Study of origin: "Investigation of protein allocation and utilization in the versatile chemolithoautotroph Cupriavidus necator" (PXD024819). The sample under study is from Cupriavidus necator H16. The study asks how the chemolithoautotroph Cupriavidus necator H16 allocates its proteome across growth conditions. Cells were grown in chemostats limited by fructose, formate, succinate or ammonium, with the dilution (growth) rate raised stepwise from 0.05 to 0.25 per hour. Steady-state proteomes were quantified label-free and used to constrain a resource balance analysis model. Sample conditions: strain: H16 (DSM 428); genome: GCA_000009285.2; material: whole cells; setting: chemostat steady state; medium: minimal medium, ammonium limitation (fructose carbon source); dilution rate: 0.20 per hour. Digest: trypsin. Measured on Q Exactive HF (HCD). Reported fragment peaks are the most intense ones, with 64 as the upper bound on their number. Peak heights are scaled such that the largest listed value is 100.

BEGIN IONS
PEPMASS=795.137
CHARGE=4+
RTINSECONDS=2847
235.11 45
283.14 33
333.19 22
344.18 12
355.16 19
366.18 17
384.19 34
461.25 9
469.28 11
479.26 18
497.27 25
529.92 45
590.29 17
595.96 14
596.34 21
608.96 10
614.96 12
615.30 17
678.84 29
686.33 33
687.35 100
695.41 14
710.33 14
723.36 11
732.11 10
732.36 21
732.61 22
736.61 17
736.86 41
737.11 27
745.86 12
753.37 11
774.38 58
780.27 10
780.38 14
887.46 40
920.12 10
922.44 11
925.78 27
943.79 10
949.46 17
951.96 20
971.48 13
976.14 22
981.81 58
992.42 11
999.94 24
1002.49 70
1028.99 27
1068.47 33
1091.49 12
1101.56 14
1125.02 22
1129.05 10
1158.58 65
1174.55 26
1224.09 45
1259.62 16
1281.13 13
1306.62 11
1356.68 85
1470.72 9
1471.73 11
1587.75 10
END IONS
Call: SFPANTIVVLHAC[+57.0215]C[+57.0215]HNPTGVDLSPEQWK (confidence 0.99)
Calculated mass: 3176.5172 Da
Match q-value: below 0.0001
Protein: Aminotransferase (tyrB1, Q0KCH9)
Residues: 170-197
Species: Cupriavidus necator
Precursor neutral mass: 3176.519 Da
Fragment annotation: 235.11 (b2); 283.14 (internal PAN); 333.19 (y2); 344.18 (y5^2); 355.16 (internal PEQ); 384.19 (internal PANT); 461.25 (y3); 497.27 (internal PANTI); 590.29 (y4); 596.34 (internal PANTIV); 678.84 (y12^2); 687.35 (y5); 736.61 (y26^4); 736.86 (y26^4 13C); 737.11 (y26^4 13C2); 774.38 (y6); 887.46 (y7); 925.78 (y24^3); 949.46 (y25^3); 981.81 (y26^3); 999.94 (y17^2); 1002.49 (y8); 1068.47 (y18^2); 1101.56 (y9); 1125.02 (y19^2); 1158.58 (y10); 1174.55 (y20^2); 1224.09 (y21^2); 1259.62 (y11); 1356.68 (y12); 1470.72 (y13); 1471.73 (y13 13C)